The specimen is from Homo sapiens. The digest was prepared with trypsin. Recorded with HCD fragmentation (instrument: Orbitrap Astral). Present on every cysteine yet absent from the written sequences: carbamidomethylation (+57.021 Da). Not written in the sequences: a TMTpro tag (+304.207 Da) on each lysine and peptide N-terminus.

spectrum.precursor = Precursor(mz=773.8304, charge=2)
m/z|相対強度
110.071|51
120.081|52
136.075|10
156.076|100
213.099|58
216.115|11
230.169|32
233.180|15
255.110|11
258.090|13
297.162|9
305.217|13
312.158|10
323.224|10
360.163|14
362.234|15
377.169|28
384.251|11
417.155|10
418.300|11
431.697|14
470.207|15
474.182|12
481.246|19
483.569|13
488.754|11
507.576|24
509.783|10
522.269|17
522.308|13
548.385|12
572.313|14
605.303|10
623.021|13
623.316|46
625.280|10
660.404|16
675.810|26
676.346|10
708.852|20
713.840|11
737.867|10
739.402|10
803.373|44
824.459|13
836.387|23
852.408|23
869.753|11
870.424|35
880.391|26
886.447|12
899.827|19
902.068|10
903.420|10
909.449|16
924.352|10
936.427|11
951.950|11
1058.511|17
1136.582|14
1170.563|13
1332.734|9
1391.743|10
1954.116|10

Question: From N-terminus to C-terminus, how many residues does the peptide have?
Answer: It has 10 residues.

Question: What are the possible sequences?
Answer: {"GCTPCFCFGH": "99%"}

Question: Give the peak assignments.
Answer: 156.076 (y1), 213.099 (y2), 360.163 (y3), 924.352 (y7), 362.234 (b1), 522.269 (b2), 623.316 (b3), 880.391 (b5), 605.303 (b3-H2O), 852.408 (a5), 110.071 (H immonium), 120.081 (F immonium), 305.217 (intact tag)

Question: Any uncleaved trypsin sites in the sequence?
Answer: It has none.